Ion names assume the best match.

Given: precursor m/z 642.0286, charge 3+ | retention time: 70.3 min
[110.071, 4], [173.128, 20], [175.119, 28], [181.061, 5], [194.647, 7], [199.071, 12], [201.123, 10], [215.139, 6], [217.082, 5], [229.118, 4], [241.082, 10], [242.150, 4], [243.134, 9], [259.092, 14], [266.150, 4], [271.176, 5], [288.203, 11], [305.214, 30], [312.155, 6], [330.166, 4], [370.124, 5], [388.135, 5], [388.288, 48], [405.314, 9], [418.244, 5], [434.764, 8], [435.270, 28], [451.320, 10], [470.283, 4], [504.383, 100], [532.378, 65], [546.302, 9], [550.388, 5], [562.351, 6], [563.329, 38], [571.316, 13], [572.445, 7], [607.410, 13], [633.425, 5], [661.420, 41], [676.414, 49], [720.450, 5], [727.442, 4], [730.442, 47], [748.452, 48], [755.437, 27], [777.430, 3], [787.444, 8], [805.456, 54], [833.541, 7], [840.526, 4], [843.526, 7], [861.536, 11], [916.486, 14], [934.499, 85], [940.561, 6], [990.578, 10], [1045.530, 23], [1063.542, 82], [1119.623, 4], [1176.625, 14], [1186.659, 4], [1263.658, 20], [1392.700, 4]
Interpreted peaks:
- y1 +R, 175.12
- y2 +L, 288.20
- y3 +F, 435.27
- y4 +Q, 563.33
- y5 +I, 676.41
- y6 +E, 805.46
- y7 +E, 934.50
- y8 +E, 1063.54
- y9 +L, 1176.63
- y10 +S, 1263.66
- y11 +E, 1392.70
- b2 +K[TMTpro]V, 532.38
- b3 +E, 661.42
- b4 +S, 748.45
- b5 +L, 861.54
- b6 +E, 990.58
- b7 +E, 1119.62
- y2-NH3, 271.18
- y3-NH3, 418.24
- y4-NH3, 546.30
- y6-H2O, 787.44
- y7-H2O, 916.49
- y8-H2O, 1045.53
- b4-H2O, 730.44
- b5-H2O, 843.53
- a1, 405.31
- a2, 504.38
- a3, 633.43
- a5, 833.54
- internal SL-CO, 173.13
- internal ES-H2O, 199.07
- internal SL, 201.12
- internal LE-CO, 215.14
- internal ES, 217.08
- internal VE, 229.12
- internal EE-H2O, 241.08
- internal IQ, 242.15
- internal LE, 243.13
- internal EE, 259.09
- internal ESL-H2O, 312.16
- internal ESL, 330.17
- internal EEE-H2O, 370.12
- internal EEE, 388.14
- cleaved tag, 305.21
Rank 1: K[TMTpro]VESLEEEIQFLR
Confidence: firm, 99%
Other possibilities: none
Modified residues: a TMTpro tag on K1
Elemental formula: C80[13C]7H143N19[15N]2O27
Monoisotopic mass: 1923.0638 Da
Precursor error: +0.1 ppm
Share of listed intensity explained: 84%
Backbone bonds with an ion: 11 of 12
Protein: Glial fibrillary acidic protein (Gfap, P47819)
Organism: Rattus norvegicus
Neutral mass: 1923.064 Da

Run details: In terms of species, the sample is from Rattus norvegicus. Sample details: material: hippocampus; time: young adult (8 weeks old at start); tmt mix: ethanol gavage and water gavage rats; fraction: 16. Proteolytic enzyme: trypsin. The instrument was Q Exactive HF.